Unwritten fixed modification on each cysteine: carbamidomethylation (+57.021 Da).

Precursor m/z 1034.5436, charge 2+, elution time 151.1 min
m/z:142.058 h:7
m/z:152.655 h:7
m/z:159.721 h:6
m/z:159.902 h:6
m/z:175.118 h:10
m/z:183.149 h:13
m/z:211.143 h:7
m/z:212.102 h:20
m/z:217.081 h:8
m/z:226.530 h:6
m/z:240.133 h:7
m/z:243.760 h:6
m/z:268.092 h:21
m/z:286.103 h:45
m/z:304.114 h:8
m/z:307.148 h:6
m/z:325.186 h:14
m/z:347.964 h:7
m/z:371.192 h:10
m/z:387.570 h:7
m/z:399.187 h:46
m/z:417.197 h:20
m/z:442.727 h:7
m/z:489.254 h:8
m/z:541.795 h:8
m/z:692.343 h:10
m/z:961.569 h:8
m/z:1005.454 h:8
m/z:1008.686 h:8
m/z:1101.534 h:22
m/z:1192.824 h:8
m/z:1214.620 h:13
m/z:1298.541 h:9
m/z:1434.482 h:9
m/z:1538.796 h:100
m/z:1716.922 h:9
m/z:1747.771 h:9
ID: DTSLIPNILWFEYTVTR, strong
Calculated monoisotopic mass: 2067.0677 Da; Mass error: +2.4 ppm; Bond coverage: 7 of 16; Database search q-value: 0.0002; Protein: Dolichyldiphosphatase (dolpp1, A0A8C4IF16); Stretches of unproven order: D1-T2, P6-I8, W10-T16
Fragment matches: 175.12 [y1], 1101.53 [y8], 1214.62 [y9], 1538.80 [y12], 217.08 [b2], 304.11 [b3], 417.20 [b4], 286.10 [b3-18], 399.19 [b4-18], 183.15 [internal IP-28], 211.14 [internal IP], 212.10 [internal PN], 325.19 [internal IPN]

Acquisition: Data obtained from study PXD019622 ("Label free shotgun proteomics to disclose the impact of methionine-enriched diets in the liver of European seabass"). Sample: Dicentrarchus labrax. Experimental condition: material: liver; time: 85 days of feeding. Proteins were proteolysed with trypsin. Analysis was carried out on Q Exactive.